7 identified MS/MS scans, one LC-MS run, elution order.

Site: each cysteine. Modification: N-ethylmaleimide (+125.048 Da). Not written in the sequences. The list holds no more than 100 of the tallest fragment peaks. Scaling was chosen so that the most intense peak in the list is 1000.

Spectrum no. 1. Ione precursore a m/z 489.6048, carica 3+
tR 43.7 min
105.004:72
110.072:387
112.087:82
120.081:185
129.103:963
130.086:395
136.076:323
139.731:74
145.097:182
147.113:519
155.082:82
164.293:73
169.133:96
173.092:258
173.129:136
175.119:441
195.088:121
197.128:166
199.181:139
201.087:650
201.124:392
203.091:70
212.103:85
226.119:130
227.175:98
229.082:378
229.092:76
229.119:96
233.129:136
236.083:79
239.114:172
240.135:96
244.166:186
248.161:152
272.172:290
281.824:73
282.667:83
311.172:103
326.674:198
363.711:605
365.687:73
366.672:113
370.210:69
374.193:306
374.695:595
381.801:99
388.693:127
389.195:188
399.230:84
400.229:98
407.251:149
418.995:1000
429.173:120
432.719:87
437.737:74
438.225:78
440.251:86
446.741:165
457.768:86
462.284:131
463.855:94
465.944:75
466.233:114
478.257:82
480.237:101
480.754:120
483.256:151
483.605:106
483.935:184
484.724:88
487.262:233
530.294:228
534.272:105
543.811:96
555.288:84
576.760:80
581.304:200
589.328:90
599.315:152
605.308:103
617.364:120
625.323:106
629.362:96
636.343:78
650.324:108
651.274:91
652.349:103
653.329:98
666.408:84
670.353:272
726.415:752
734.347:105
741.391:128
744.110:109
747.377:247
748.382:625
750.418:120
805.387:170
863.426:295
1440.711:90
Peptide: KNPASTAAPVNATPK
Posterior probability: 0.99
Also possible: -
Elemental formula: C63H107N19O21 | Calculated mass: 1465.7889 Da | Mass error: +2.5 ppm | Cleavages seen: 7 of 14 | Measured neutral mass: 1465.793 Da
Peak identities: 129.103 (y1-H2O); 130.086 (y1-NH3); 147.113 (y1); 226.119 (b2-NH3); 240.135 (internal-AAP); 244.166 (y2); 311.172 (internal-PVN); 326.674 (b7-H2O^2+); 363.711 (y7^2+); 399.230 (y8^2+); 483.256 (internal-PVNAT); 483.605 (precursor-H2O^3+); 483.935 (precursor-H2O^3+ isotope); 530.294 (y5); 581.304 (b6-H2O); 599.315 (b6); 629.362 (y6); 653.329 (b7-NH3); 670.353 (b7); 726.415 (y7); 741.391 (b8)

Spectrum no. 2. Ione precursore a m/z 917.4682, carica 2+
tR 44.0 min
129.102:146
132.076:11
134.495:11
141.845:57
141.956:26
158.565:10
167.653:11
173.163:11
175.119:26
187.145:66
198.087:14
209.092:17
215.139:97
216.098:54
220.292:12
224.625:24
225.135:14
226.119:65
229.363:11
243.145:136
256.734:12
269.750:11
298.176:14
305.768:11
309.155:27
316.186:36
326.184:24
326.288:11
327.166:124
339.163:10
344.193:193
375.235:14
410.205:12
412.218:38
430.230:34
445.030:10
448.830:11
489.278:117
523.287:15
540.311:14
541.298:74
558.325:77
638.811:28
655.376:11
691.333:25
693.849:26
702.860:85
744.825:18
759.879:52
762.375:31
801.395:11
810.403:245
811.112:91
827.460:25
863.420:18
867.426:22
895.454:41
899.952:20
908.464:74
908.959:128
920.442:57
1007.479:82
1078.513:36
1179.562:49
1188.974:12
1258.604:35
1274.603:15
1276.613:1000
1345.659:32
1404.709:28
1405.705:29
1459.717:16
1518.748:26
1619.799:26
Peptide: TITNKPTASGTASDNVTR
Posterior probability: 0.99
Also possible: -
Elemental formula: C74H128N24O30 | Calculated mass: 1832.9228 Da | Mass error: -0.5 ppm | Cleavages seen: 14 of 17 | Measured neutral mass: 1832.922 Da
Peak identities: 175.119 (y1); 187.145 (a2); 198.087 (internal-TN-H2O); 215.139 (b2); 216.098 (internal-TN); 243.145 (internal-NK); 298.176 (b3-H2O); 316.186 (b3); 326.184 (internal-TNK-H2O); 344.193 (internal-TNK); 375.235 (y3); 412.218 (b4-H2O); 430.230 (b4); 489.278 (y4); 540.311 (b5-H2O); 541.298 (b5-NH3); 558.325 (b5); 638.811 (y13^2+); 655.376 (b6); 691.333 (y6); 693.849 (y14-H2O^2+); 702.860 (y14^2+); 759.879 (y15^2+); 762.375 (y7); 801.395 (y16-H2O^2+); 810.403 (y16^2+); 827.460 (b8); 863.420 (y8); 908.464 (precursor-H2O^2+); 908.959 (precursor-NH3^2+); 920.442 (y9); 1007.479 (y10); 1078.513 (y11); 1179.562 (y12); 1258.604 (y13-H2O); 1276.613 (y13); 1345.659 (b14); 1404.709 (y14); 1405.705 (y14 isotope); 1518.748 (y15); 1619.799 (y16)

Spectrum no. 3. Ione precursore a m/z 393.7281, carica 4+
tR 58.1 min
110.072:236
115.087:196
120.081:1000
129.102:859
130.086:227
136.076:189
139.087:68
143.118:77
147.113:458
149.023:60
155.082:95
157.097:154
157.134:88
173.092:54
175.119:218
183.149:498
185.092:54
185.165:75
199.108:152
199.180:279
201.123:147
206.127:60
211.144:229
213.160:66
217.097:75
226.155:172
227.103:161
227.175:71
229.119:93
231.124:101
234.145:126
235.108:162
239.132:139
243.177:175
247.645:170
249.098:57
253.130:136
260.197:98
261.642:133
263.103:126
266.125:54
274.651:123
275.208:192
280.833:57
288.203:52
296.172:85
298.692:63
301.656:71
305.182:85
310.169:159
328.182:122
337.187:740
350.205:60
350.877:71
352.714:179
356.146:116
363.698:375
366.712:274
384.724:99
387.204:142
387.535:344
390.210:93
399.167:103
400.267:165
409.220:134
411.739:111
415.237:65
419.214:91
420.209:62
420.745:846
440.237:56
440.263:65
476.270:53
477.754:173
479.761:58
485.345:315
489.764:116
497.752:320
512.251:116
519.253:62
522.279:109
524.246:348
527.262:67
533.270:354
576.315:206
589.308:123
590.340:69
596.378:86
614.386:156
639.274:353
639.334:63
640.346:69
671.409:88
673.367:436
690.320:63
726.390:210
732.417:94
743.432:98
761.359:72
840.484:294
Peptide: GKHQAPIPEEPKLK
Posterior probability: 0.99
Also possible: -
Elemental formula: C71H118N20O20 | Calculated mass: 1570.8831 Da | Mass error: +0.1 ppm | Cleavages seen: 8 of 13 | Measured neutral mass: 1570.883 Da
Peak identities: 110.072 (imm. H); 129.102 (y1-H2O); 130.086 (y1-NH3); 147.113 (y1); 243.177 (y4^2+); 253.130 (b5-NH3^2+); 260.197 (y2); 261.642 (b5^2+); 280.833 (y7^3+); 298.692 (y5-H2O^2+); 301.656 (b6-NH3^2+); 310.169 (b6^2+); 350.877 (y9^3+); 356.146 (internal-PEE); 366.712 (b7^2+); 411.739 (y7-H2O^2+); 415.237 (b8^2+); 420.745 (y7^2+); 479.761 (b9^2+); 485.345 (y4); 522.279 (b5); 596.378 (y5-H2O); 614.386 (y5); 732.417 (b7); 743.432 (y6); 840.484 (y7)

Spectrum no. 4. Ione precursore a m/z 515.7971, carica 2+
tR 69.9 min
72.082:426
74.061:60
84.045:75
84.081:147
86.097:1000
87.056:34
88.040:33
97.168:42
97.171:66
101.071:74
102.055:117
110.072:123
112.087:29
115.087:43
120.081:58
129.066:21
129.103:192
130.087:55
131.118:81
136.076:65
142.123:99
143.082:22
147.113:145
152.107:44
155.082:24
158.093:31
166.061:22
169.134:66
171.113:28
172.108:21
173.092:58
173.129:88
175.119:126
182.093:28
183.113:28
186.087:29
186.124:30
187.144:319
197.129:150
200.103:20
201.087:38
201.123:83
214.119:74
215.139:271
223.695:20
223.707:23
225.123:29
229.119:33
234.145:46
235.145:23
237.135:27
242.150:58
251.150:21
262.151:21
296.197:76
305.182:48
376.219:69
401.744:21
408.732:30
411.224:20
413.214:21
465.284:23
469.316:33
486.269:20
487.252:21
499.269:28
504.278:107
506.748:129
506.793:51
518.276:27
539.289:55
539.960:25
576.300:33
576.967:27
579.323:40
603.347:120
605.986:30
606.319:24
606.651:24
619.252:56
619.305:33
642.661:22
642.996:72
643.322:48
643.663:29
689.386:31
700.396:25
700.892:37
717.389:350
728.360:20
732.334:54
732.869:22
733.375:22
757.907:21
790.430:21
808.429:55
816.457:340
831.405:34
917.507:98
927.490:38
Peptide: LTVNVQAASK
Posterior probability: 0.99
Also possible: -
Elemental formula: C44H79N13O15 | Calculated mass: 1029.5819 Da | Mass error: -2.1 ppm | Cleavages seen: 9 of 9 | Measured neutral mass: 1029.580 Da
Peak identities: 72.082 (imm. V); 74.061 (imm. T); 84.045 (imm. Q-NH3); 84.081 (imm. K-NH3); 86.097 (imm. L/I); 87.056 (imm. N); 101.071 (imm. Q); 115.087 (internal-AA-CO); 129.103 (y1-H2O); 130.087 (y1-NH3); 143.082 (internal-AA); 147.113 (y1); 172.108 (internal-QA-CO); 173.129 (internal-TV-CO); 183.113 (internal-TV-H2O); 186.124 (internal-VN-CO); 187.144 (a2); 197.129 (b2-H2O); 200.103 (internal-QA); 201.123 (internal-TV); 214.119 (internal-VN); 215.139 (b2); 234.145 (y2); 296.197 (b3-H2O); 305.182 (y3); 376.219 (y4); 408.732 (y8^2+); 411.224 (b4-NH3); 413.214 (internal-NVQA); 486.269 (y5-H2O); 487.252 (y5-NH3); 504.278 (y5); 506.793 (precursor-H2O^2+); 603.347 (y6); 717.389 (y7); 816.457 (y8); 917.507 (y9)

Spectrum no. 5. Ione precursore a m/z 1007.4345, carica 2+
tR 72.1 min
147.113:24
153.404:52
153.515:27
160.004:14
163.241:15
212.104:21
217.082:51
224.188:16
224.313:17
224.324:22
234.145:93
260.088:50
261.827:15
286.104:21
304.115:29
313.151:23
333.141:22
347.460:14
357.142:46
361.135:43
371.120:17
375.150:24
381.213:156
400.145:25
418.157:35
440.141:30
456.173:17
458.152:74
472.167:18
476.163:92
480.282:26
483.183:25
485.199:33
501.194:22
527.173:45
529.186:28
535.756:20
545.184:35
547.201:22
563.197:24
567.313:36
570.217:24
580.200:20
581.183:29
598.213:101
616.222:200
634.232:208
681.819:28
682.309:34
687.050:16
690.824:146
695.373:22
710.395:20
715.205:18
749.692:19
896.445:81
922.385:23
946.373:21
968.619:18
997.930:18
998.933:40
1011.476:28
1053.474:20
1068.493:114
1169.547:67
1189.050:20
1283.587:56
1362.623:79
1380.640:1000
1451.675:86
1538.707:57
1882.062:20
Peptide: SGDTDSAPNTGDSNQSVFSK
Posterior probability: 0.99
Also possible: -
Elemental formula: C80H124N24O37 | Calculated mass: 2012.8559 Da | Mass error: -0.7 ppm | Cleavages seen: 16 of 19 | Measured neutral mass: 2012.854 Da
Peak identities: 147.113 (y1); 212.104 (internal-PN); 217.082 (internal-DT); 234.145 (y2); 260.088 (b3); 286.104 (internal-TDS-H2O); 304.115 (internal-TDS); 313.151 (internal-PNT); 333.141 (a4); 361.135 (b4); 375.150 (internal-TDSA); 381.213 (y3); 458.152 (b5-H2O); 476.163 (b5); 480.282 (y4); 485.199 (internal-PNTGD); 545.184 (b6-H2O); 563.197 (b6); 567.313 (y5); 616.222 (b7-H2O); 634.232 (b7); 681.819 (y13-H2O^2+); 682.309 (y13-NH3^2+); 690.824 (y13^2+); 695.373 (y6); 896.445 (y8); 946.373 (b10); 1011.476 (y9); 1068.493 (y10); 1169.547 (y11); 1283.587 (y12); 1362.623 (y13-H2O); 1380.640 (y13); 1451.675 (y14); 1538.707 (y15)

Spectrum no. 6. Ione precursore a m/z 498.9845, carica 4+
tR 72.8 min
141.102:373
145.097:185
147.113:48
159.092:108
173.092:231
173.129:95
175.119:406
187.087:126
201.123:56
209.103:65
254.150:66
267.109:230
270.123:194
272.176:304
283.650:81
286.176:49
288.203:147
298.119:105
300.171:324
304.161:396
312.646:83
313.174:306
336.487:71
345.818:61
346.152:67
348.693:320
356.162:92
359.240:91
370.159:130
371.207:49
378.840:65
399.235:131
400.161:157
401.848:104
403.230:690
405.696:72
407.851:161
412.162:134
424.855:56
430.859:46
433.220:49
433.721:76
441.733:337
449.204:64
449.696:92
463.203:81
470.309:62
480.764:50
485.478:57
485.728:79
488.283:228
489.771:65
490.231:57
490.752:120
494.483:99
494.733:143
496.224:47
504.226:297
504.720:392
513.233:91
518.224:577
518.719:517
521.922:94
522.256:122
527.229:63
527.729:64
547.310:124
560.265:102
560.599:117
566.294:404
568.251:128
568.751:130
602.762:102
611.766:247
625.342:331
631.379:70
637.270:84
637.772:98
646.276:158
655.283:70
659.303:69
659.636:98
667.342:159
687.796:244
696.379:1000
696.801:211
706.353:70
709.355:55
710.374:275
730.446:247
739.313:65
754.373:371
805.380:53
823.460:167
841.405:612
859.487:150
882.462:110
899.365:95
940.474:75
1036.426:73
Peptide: QWDDRGTGHVSSTYVER
Posterior probability: 0.99
Also possible: -
Elemental formula: C84H125N27O30 | Calculated mass: 1991.9086 Da | Mass error: +0.2 ppm | Cleavages seen: 10 of 16 | Measured neutral mass: 1991.909 Da
Peak identities: 159.092 (imm. W); 175.119 (y1); 283.650 (y4^2+); 298.119 (b2-NH3); 304.161 (y2); 403.230 (y3); 412.162 (b3-H2O); 449.696 (b8-H2O^2+); 494.483 (precursor-H2O^4+); 494.733 (precursor-NH3^4+); 518.224 (b9-H2O^2+); 518.719 (b9-NH3^2+); 521.922 (y14^3+); 522.256 (y14^3+ isotope); 527.229 (b9^2+); 527.729 (b9^2+ isotope); 560.265 (y15^3+); 560.599 (y15^3+ isotope); 566.294 (y4); 568.251 (b10-NH3^2+); 568.751 (b10-NH3^2+ isotope); 611.766 (b11-NH3^2+); 655.283 (b12-NH3^2+); 667.342 (y5); 754.373 (y6); 841.405 (y7); 899.365 (b8-NH3); 940.474 (y8); 1036.426 (b9-NH3)

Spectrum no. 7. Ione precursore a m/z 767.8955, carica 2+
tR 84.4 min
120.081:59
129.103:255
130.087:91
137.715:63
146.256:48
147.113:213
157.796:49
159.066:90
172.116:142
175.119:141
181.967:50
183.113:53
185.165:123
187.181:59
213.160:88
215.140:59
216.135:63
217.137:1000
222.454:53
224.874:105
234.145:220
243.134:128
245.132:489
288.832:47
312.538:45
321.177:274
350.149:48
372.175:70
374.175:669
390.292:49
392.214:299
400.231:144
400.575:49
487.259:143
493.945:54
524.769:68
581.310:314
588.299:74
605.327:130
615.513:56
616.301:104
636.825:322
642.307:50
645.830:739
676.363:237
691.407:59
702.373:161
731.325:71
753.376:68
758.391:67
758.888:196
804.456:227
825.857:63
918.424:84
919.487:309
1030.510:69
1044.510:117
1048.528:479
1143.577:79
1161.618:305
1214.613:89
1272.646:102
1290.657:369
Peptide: MIELEDKANVASSK
Posterior probability: 0.99
Also possible: -
Elemental formula: C64H111N17O24S | Calculated mass: 1533.7709 Da | Mass error: +3.6 ppm | Cleavages seen: 13 of 13 | Measured neutral mass: 1533.776 Da
Peak identities: 129.103 (y1-H2O); 130.087 (y1-NH3); 147.113 (y1); 215.140 (internal-IE-CO); 216.135 (y2-H2O); 217.137 (a2); 234.145 (y2); 243.134 (internal-IE); 245.132 (b2); 321.177 (y3); 372.175 (internal-ELE); 374.175 (b3); 392.214 (y4); 487.259 (b4); 524.769 (y10^2+); 581.310 (y11^2+); 588.299 (y6-NH3); 605.327 (y6); 616.301 (b5); 636.825 (y12-H2O^2+); 645.830 (y12^2+); 676.363 (y7); 702.373 (y13^2+); 731.325 (b6); 758.888 (precursor-H2O^2+); 804.456 (y8); 919.487 (y9); 1030.510 (y10-H2O); 1044.510 (b9); 1048.528 (y10); 1143.577 (b10); 1161.618 (y11); 1214.613 (b11); 1272.646 (y12-H2O); 1290.657 (y12)

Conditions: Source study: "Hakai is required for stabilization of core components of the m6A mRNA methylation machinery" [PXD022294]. Source organism: Drosophila melanogaster. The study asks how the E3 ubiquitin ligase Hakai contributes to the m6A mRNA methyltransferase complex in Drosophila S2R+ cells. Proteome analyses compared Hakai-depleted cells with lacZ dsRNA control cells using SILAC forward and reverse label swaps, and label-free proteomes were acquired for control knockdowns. Proteolytic enzyme: trypsin. MS2 spectra: HCD, acquired on Q Exactive Plus.